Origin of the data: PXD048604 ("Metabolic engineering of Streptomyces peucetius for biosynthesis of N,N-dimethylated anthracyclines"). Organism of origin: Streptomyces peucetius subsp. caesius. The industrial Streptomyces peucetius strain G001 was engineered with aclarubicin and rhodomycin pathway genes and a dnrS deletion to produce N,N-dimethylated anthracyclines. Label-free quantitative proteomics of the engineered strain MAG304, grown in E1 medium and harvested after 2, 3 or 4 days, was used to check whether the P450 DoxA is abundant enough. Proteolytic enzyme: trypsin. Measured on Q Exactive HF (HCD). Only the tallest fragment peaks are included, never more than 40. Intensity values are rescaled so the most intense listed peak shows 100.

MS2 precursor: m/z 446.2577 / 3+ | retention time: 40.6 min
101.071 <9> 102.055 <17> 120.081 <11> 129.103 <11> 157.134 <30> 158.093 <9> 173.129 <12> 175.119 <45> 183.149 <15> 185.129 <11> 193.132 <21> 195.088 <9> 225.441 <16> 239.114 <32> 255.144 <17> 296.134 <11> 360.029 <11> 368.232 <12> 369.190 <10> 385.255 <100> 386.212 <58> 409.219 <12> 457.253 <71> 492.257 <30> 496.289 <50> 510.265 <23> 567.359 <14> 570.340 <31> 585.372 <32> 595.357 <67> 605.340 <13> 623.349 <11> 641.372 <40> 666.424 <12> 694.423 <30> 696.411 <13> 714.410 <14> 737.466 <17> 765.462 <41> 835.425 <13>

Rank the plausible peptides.
THGLTIETVPIR
Probability: 99%

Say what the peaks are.
immonium E (102.06) | y1-17 (158.09) | y1 (175.12) | y3^2 (193.13) | internal-HG (195.09) | b2 (239.11) | b3 (296.13) | y3-17 (368.23) | y3 (385.26) | b4 (409.22) | b5-18 (492.26) | b5 (510.27) | y5-18 (567.36) | y5 (585.37) | b6-18 (605.34) | b6 (623.35) | y6-18 (696.41) | y6 (714.41) | b8-18 (835.43)
Likely also present: RIPEVVAIAGGPR, 3+, precursor 445.60. Ions: y4 (386.21) | y5 (457.25) | b4 (496.29) | b5 (595.36) | y7 (641.37) | b6 (694.42) | b7 (765.46)